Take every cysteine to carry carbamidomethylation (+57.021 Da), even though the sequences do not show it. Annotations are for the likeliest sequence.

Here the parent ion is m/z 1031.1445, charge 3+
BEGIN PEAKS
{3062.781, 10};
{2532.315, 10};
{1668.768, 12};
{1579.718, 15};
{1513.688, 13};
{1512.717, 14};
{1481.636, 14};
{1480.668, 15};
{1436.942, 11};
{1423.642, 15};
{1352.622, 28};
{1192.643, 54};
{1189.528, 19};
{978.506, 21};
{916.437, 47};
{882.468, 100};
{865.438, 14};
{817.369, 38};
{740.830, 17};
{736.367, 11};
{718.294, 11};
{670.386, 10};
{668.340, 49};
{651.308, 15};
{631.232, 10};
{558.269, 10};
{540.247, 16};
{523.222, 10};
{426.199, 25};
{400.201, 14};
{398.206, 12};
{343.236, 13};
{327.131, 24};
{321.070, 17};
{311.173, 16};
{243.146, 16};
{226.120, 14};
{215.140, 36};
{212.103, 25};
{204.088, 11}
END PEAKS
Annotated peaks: y2 +PV (215.140), y3 +K (343.236), y6 +NVN (670.386), y8 +PD (882.468), y11 +PNV (1192.643), y13 +CC (1512.717), y15 +GV (1668.768), b3 +YVH (400.201), b5 +SA (558.269), b6 +C (718.294), b7 +V (817.369), b8 +V (916.437), b11 +DTG (1189.528), b13 +YA (1423.642), b14 +G (1480.668), b14^2 (740.830), b15 +V (1579.718), y8-17 (865.438), b5-18 (540.247), PN internal (212.103), NK internal (243.146), PNV internal (311.173), CC internal (321.070), PDN internal (327.131), NVPD internal (426.199), PDNVNK internal (668.340)
Proposed sequence: YVHSACVVDTGYAGVCCPNVPDNVNKPV
Certainty: near certain
Mods: only the fixed ones; Chemical formula: C132H203N37O43S3; Calculated mass: 3090.3998 Da; Precursor error: +3.8 ppm; Taxon: Galleria mellonella; Observed mass: 3090.412 Da

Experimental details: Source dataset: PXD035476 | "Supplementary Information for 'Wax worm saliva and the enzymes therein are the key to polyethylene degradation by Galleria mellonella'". Derived from Galleria mellonella. Digestion was done with trypsin. Measured on Q Exactive HF.